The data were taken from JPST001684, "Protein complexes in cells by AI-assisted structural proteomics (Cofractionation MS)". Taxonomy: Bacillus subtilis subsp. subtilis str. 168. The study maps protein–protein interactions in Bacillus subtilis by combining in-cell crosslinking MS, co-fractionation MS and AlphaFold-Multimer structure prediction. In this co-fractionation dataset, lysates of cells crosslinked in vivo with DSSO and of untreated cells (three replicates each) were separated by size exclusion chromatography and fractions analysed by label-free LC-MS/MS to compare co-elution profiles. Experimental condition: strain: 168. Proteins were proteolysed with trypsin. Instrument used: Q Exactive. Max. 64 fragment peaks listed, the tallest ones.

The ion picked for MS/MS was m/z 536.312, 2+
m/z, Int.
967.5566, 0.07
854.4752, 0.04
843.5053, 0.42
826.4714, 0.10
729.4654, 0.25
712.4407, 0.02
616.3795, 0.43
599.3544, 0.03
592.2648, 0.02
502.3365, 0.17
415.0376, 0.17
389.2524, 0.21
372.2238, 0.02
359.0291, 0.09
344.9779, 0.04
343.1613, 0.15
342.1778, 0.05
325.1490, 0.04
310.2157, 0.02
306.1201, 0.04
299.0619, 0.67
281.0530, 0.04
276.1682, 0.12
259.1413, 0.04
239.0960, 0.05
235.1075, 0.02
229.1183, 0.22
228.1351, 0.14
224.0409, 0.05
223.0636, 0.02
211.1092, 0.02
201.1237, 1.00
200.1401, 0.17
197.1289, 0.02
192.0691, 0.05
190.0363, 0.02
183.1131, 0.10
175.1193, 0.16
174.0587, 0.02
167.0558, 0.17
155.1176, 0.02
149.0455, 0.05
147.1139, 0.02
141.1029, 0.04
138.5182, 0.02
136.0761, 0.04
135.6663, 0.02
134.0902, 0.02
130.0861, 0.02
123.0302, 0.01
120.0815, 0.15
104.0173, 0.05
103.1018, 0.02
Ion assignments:
y1 175.1193
y2 276.1682
y3 389.2524
y4 502.3365
y5 616.3795
y6 729.4654
y7 843.5053
b2 229.1183
b3 343.1613
y2-NH3 259.1413
y3-NH3 372.2238
y5-NH3 599.3544
y6-NH3 712.4407
y7-NH3 826.4714
b2-H2O 211.1092
b3-H2O 325.1490
a2 201.1237
internal LN-CO 200.1401
internal LN 228.1351
internal NLN 342.1778
Peptide call: DLNLNIITR, probability 0.99
Calculated monoisotopic mass: 1070.6084 Da | Intensity explained: 63% | Bond coverage: 7 of 8 | Organism: Bacillus subtilis | Measured neutral mass: 1070.609 Da | Stretches of unproven order: D1-L2